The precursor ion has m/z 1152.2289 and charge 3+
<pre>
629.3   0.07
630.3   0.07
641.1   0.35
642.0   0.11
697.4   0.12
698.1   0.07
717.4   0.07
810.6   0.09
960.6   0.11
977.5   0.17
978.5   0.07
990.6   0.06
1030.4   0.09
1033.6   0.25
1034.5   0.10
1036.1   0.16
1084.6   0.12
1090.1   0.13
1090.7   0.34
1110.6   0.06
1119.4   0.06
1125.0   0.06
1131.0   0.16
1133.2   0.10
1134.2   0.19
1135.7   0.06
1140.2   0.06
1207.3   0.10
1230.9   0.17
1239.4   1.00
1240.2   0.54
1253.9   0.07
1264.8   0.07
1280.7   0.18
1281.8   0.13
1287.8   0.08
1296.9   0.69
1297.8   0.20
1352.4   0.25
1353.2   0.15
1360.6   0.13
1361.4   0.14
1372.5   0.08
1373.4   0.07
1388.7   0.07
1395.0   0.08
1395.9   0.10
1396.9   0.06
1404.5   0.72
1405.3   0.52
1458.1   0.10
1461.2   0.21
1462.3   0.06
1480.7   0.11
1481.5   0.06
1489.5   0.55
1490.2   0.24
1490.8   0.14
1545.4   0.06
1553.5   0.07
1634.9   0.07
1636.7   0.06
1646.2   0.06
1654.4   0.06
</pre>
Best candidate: GQYQGLSQDPNSLSNLDQDLPNNM[Oxidation]IHQVAIK selected as M+1 (confidence 0.80); else other (confidence 0.20)
Precursor neutral mass: 3453.665 Da (M+1 peak)
Identified fragments: 629.3 (b6-H2O), 630.3 (b6-NH3), 641.1 (y11++), 697.4 (y12++), 717.4 (b7-NH3), 977.5 (b9), 978.5 (b9 isotope), 1033.6 (y18++), 1036.1 (y28+++), 1090.1 (y19++), 1239.4 (y22++), 1280.7 (y11), 1281.8 (y11 isotope), 1287.8 (y23-H2O++), 1296.9 (y23++), 1360.6 (y24++ or a13), 1388.7 (b13), 1404.5 (y25++), 1489.5 (y27++), 1490.8 (y13-H2O), 1634.9 (y29++), 1636.7 (y14), 1654.4 (b30++)

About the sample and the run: The sample was obtained from Magallana gigas. The sample: material: gill mitochondria; extract: phosphoprotein-enriched mitochondrial proteins. Peptides were produced with trypsin as the protease. Expect fragment mass errors of up to 0.5 m/z.